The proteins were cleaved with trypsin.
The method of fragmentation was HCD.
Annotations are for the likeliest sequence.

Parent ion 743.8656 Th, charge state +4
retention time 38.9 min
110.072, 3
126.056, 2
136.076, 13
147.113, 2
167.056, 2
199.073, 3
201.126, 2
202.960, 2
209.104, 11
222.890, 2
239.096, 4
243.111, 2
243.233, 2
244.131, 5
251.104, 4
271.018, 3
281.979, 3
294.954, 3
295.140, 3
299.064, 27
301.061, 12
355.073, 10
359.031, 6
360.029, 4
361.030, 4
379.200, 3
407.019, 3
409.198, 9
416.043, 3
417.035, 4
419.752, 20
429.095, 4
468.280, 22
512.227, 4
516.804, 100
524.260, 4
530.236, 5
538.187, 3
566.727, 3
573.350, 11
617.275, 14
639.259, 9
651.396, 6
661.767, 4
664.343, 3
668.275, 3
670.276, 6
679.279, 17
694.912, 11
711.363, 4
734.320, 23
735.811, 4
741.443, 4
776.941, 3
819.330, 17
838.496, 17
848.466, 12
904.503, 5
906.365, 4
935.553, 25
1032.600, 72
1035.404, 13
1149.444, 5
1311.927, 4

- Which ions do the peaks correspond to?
  147.113,y1 +K
741.443,y7
838.496,y8 +P
419.752,y8(2+)
935.553,y9 +P
468.280,y9(2+)
1032.600,y10 +P
516.804,y10(2+)
573.350,y11(2+) +I
651.396,y13(2+) +GV
694.912,y14(2+) +S
848.466,y17(2+) +GSY
209.104,b2 +HA
530.236,b5 +ASY
617.275,b6 +S
819.330,b8 +SD
906.365,b9 +S
1035.404,b10 +E
1149.444,b11 +N
639.259,b12(2+) +Q
512.227,b5-H2O
566.727,b11-NH3(2+)
243.111,int. NQ
244.131,int. SGV
251.104,int. SY
110.072,immonium H
136.076,immonium Y

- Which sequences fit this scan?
  HAASYSSDSENQGSYSGVIPPPPGRGQVK
Probability correct: 99%
Lower-ranked matches: none in contention

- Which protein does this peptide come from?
  RalBP1-associated Eps domain-containing protein 1 (REPS1, Q96D71), residues 112 to 140.

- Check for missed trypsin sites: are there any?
  1, C-terminal to R25.